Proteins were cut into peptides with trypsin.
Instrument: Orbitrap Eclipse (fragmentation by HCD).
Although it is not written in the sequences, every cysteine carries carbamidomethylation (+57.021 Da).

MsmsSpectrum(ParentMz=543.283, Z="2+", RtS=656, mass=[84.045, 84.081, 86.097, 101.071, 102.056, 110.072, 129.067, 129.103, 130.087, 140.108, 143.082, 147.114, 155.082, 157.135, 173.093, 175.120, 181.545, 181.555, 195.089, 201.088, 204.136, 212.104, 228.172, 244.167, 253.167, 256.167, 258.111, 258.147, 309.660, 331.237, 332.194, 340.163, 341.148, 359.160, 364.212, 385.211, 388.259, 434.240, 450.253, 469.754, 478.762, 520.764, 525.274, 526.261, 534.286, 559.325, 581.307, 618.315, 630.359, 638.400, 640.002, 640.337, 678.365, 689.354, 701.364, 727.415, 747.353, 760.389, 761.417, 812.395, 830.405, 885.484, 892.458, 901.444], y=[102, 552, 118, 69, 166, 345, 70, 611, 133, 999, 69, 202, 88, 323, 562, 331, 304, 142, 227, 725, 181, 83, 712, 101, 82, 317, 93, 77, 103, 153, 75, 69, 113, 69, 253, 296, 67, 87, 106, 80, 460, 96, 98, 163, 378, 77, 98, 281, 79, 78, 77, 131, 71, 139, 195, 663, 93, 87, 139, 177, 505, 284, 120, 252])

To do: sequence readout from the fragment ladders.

The precursor at m/z 543.283 with charge 2+ has a neutral mass of 1084.551 Da.

With water plus a proton (19.018) as the starting point, the y ladder from the C-terminus reads:
y1 147.114: +128.096 = K
y 331.237: +184.123 = a gap that fits A + L/I (order open)
y 388.259: +57.022 = G
y 630.359: +242.100 = a gap that fits N + Q (order open)
y 727.415: +97.056 = P
y 885.484: +158.069 = a gap that fits A + S, or G + T (order open)
Gap from the last y ion to MH+: 200.07 = a gap that fits A + E (order open)

For the b series, read from the N-terminus and start from a proton (1.007):
b2 201.088: +200.081 = a gap that fits A + E (order open)
b3 258.111: +57.023 = G
b4 359.160: +101.049 = T

Together the steps give [gap 200.081]GTP[gap 242.100]G[gap 184.123]K, with each open stretch written as its mass.

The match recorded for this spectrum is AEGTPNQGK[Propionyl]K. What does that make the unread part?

- AE: calculated 200.080, observed 200.081
- NQ: calculated 242.102, observed 242.100
- K[Propionyl]: calculated 184.121, observed 184.123
The peptide's calculated mass is 1084.551 Da.

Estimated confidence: 90%
Peak identities: 201.088 -> b2, 727.415 -> y6, 129.103 -> y1-H2O, 173.093 -> a2, 84.081 -> imm. K-NH3, 534.286 -> p-H2O 2+, 885.484 -> y8, 364.212 -> y6 2+, 147.114 -> y1, 102.056 -> imm. E, 331.237 -> y2, 130.087 -> y1-NH3, 341.148 -> b4-H2O, 84.045 -> imm. E-H2O, 581.307 -> int. PNQGK[Propionyl], 258.111 -> b3, 434.240 -> y8-H2O 2+, 630.359 -> y5, 359.160 -> b4, 101.071 -> imm. Q, 340.163 -> int. PNQ, 388.259 -> y3